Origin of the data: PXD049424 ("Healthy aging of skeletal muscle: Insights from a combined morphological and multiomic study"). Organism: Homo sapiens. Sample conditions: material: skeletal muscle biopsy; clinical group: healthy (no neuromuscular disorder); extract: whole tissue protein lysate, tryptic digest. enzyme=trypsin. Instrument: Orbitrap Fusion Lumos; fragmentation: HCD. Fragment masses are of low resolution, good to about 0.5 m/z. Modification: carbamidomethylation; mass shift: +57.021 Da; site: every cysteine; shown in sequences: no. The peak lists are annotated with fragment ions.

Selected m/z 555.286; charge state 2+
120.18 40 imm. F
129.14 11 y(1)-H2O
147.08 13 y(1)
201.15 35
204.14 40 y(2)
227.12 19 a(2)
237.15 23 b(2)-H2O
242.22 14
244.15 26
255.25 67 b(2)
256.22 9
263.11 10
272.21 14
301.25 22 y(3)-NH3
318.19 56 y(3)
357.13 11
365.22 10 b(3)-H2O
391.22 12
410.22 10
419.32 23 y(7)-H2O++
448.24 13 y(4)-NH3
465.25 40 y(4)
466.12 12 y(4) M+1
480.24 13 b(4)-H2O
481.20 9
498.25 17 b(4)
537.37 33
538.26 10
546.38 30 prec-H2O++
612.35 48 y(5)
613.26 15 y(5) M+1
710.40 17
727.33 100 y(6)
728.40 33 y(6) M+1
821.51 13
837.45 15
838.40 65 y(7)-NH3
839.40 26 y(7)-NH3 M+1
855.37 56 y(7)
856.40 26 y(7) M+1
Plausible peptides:
1) [+27.9949]-LLQDFFNGK [more likely than not, 75%]
2) anything else [less likely, 25%]
Neutral mass: 1108.557 Da